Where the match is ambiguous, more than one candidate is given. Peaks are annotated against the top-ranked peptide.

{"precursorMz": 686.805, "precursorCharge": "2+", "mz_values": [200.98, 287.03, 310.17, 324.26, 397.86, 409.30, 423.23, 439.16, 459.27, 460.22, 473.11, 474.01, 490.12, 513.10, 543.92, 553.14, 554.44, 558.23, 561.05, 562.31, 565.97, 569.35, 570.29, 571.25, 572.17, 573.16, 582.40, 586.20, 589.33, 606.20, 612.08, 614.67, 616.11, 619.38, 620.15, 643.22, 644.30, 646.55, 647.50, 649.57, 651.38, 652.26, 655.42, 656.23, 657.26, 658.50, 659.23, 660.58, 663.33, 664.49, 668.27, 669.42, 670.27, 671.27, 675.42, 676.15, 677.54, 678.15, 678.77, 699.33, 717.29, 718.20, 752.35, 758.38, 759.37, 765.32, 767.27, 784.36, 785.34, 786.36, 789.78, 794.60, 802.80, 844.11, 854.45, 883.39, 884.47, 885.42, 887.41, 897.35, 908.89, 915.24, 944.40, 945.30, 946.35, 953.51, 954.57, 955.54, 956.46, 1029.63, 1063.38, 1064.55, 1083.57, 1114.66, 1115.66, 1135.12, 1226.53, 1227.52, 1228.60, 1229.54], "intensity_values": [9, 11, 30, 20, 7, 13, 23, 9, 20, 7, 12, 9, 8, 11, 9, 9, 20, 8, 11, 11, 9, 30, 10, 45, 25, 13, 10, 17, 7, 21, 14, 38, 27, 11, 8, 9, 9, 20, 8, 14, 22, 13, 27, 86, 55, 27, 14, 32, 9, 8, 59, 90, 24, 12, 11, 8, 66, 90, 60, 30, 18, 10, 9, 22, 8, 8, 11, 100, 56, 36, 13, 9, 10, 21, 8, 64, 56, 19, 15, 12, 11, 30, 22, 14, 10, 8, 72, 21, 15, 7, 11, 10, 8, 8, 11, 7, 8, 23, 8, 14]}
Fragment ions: 310.17 (y2); 409.30 (y3); 569.35 (y4); 656.23 (y5); 784.36 (y6); 883.39 (y7); 954.57 (y8); 1114.66 (y9); 558.23 (y9++); 614.67 (y11++); 490.12 (b6); 589.33 (b7); 717.29 (b8); 1063.38 (b11); 1226.53 (b12); 571.25 (b7-H2O); 699.33 (b8-H2O); 678.15 (precursor-H2O++); 570.29 (y4 isotope); 718.20 (b8 isotope); 785.34 (y6 isotope); 955.54 (y8 isotope)
Sequence: GSGGC[Carbamidomethyl]AVQSC[Carbamidomethyl]VYK
Match probability: 99%
Calculated mass: 1371.5911 Da
Share of listed intensity explained: 35%
Cleavages seen: 10 of 12
Source protein: LysM domain-containing protein (KP509_21G002800, A0A8T2S9Y8)
Order not shown by the fragments: G1-S2

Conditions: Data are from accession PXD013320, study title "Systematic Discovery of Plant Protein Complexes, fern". organism=Ceratopteris richardii. Recorded for this sample: run type: fraction series; material: frond extract; extract: native extract, size exclusion chromatography. The peptides come from proteins digested with trypsin. Note that the instrument was Orbitrap Fusion. Fragments were measured at unit resolution, so match them within 0.5 m/z.